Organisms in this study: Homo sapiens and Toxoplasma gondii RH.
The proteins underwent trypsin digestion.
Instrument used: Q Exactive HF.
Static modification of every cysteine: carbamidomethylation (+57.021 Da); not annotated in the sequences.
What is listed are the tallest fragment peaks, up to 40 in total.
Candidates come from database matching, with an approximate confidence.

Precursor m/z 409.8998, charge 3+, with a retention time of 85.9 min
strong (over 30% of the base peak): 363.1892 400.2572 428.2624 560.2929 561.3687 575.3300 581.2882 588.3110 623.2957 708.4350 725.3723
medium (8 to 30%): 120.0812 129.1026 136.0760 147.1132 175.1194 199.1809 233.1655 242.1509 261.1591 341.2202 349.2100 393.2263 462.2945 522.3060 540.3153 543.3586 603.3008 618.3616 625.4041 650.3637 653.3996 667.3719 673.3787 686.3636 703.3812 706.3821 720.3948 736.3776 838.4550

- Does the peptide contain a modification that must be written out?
  Nope.

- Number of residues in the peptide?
  11 residues in total.

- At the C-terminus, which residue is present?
  Arginine, written R.

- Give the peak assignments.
  175.1194 [y(1)], 588.3110 [y(6)], 725.3723 [y(7)], 363.1892 [y(7)++], 838.4550 [y(8)], 349.2100 [b(6)++], 199.1809 [a(2)], 136.0760 [imm Y]

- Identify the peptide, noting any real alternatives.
  ILYLHGLEGGR (0.99)

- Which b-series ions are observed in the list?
  b6.